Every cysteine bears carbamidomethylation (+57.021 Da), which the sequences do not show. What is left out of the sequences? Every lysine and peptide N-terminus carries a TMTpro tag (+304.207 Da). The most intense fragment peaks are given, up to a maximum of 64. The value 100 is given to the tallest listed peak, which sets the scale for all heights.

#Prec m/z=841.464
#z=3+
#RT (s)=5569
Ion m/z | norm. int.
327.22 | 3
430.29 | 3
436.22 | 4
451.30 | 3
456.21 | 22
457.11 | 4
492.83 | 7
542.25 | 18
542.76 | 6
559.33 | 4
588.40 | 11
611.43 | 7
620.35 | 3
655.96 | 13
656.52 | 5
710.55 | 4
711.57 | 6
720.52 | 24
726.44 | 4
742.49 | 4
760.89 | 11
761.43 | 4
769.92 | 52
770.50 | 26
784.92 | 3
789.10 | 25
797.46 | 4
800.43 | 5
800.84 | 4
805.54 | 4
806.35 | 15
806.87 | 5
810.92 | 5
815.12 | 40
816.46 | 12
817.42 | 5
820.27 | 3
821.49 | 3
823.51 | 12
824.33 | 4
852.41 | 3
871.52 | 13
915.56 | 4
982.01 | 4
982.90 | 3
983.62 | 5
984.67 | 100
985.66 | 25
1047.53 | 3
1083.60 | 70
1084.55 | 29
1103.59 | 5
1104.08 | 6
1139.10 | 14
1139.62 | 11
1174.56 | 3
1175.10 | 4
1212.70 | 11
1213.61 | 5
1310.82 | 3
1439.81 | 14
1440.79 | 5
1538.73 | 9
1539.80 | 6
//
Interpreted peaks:
ion	m/z
y4	430.29
y11++ or y5-NH3	542.25
y5	559.33
b3	588.40
b11++	655.96
b12-H2O++	711.57
b12++	720.52
y16-H2O++	760.89
y16++	769.92
b5	800.43
y8	816.46
b6	871.52
y9	915.56
b7	984.67
b7 isotope	985.66
y11	1083.60
y11 isotope	1084.55
b20++	1103.59
b21++	1139.10
b22++	1174.56
y12	1212.70
y12 isotope	1213.61
b11	1310.82
b12	1439.81
b12 isotope	1440.79
y16	1538.73
y16 isotope	1539.80
Candidates:
1) LGLPDALPTGAEPAVDAAELAAR (0.90)
Mods: only the fixed ones; Elemental formula: C105[13C]7H185N27[15N]2O36; Calculated mass: 2521.3713 Da; Bonds covered: 13 of 22; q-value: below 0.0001; Source protein: O-methyltransferase (KY5_8024, A0A291QN97); Position in protein: 265-287; Protein's organism: Streptomyces formicae; Neutral mass: 2521.370 Da

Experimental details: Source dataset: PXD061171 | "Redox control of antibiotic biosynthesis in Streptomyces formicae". Sample origin: Streptomyces formicae. Experimental condition: material: whole-cell biomass; medium: SFM agar; time: 5 days growth. Protein cleavage by trypsin. The mass spectrometer used was Orbitrap Eclipse, with CID as the fragmentation method. MS2 resolution: low (0.5 m/z tolerance).